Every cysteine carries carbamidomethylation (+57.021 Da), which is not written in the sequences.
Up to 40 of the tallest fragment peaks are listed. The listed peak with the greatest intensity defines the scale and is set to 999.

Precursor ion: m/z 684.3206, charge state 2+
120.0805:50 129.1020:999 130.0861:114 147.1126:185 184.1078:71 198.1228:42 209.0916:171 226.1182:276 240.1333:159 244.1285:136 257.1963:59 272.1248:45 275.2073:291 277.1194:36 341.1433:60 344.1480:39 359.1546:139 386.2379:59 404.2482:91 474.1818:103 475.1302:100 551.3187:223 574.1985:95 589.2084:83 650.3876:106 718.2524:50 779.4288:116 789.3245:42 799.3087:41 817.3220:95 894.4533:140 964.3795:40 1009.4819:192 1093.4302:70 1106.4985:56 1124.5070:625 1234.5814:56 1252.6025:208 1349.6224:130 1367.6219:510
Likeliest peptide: DKDDDEVFEKK
Estimated probability: 0.99
Not ruled out: none in contention
Modifications: none; Formula: C58H90N14O24; Monoisotopic mass: 1366.6252 Da; Error: +1.0 ppm; Measured neutral mass: 1366.627 Da
Interpreted peaks:
mz,ion
147.1126,y1
275.2073,y2
404.2482,y3
551.3187,y4
650.3876,y5
779.4288,y6
894.4533,y7
1009.4819,y8
1124.5070,y9
1252.6025,y10
244.1285,b2
359.1546,b3
474.1818,b4
589.2084,b5
718.2524,b6
817.3220,b7
964.3795,b8
1093.4302,b9
129.1020,y1-H2O
130.0861,y1-NH3
257.1963,y2-H2O
386.2379,y3-H2O
1106.4985,y9-H2O
1234.5814,y10-H2O
226.1182,b2-H2O
341.1433,b3-H2O
799.3087,b7-H2O
789.3245,a7
1367.6219,p
277.1194,internal-FE
475.1302,internal-DDDE
120.0805,imm(F)

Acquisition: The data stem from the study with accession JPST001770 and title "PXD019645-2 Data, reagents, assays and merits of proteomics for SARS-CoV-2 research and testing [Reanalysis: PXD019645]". The proteins were cleaved with trypsin. MS/MS acquired on Orbitrap Fusion Lumos.